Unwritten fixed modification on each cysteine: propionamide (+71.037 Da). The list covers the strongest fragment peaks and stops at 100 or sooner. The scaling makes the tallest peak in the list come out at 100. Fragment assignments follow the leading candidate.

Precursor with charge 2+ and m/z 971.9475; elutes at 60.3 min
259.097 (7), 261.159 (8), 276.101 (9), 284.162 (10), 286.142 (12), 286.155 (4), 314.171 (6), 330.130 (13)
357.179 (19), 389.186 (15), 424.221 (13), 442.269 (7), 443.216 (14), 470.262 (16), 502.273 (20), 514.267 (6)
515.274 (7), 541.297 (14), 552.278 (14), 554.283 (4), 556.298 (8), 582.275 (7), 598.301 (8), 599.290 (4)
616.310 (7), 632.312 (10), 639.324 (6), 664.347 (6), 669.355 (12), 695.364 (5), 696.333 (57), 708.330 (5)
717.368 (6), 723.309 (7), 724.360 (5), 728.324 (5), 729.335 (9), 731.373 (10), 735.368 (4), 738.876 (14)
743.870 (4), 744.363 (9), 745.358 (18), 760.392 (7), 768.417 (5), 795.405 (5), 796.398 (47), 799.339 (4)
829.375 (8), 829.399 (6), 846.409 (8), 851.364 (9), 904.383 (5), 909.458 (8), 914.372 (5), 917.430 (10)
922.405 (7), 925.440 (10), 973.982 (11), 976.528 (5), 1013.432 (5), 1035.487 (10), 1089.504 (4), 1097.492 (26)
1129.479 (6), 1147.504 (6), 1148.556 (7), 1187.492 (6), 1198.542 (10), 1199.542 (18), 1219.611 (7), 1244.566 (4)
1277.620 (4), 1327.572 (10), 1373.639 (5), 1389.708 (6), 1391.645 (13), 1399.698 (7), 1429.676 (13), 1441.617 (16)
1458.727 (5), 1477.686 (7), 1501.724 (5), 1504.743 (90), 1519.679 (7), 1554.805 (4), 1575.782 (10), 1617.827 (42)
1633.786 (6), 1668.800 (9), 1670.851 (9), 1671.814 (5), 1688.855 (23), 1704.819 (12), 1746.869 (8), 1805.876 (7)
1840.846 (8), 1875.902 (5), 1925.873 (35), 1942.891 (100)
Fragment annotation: y2 +KN = 261.159, y3 +Y = 424.221, y4 +Q = 552.278, y6 +PF = 796.398, y7 +E = 925.440, y9 +GD = 1097.492, y10 +T = 1198.542, y11 +E = 1327.572, y12 +N = 1441.617, b2 +TC = 276.101, b3 +L = 389.186, b4 +L = 502.273, b5 +N = 616.310, b6 +E = 745.358, b7 +T = 846.409, b10 +GDE = 1147.504, b11 +P = 1244.566, b13 +FQ = 1519.679, b5-H2O = 598.301, b5-NH3 = 599.290, b6-NH3 = 728.324, b7-NH3 = 829.375, b10-H2O = 1129.479, p = 1942.891, internal LNE = 357.179, internal LLNE = 470.262, internal PFQYK = 664.347
Top hit: TCLLNETGDEPFQYKN
Confidence: near certain
Mods: only the fixed ones
Chemical formula: C84H127N21O30S
Monoisotopic mass: 1941.8778 Da
Precursor error: +1.3 ppm
From protein: Glutamine synthetase (GLUL, P15104)
Location: 358-373
Species: Homo sapiens
Observed mass: 1941.880 Da
Order not fixed by the main ion series: T1-C2, G8-D9, K15-N16

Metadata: Source organism: Homo sapiens. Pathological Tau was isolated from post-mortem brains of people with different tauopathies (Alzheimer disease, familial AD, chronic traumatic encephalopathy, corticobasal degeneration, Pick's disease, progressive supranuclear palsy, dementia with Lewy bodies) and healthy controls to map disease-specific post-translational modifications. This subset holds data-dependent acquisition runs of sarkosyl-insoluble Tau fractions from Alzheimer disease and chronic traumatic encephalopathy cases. Conditions of this sample: material: cerebral cortex; clinical group: chronic traumatic encephalopathy; extract: sarkosyl-insoluble fraction. Peptides were generated by digestion with trypsin. Instrument for these spectra: timsTOF Pro.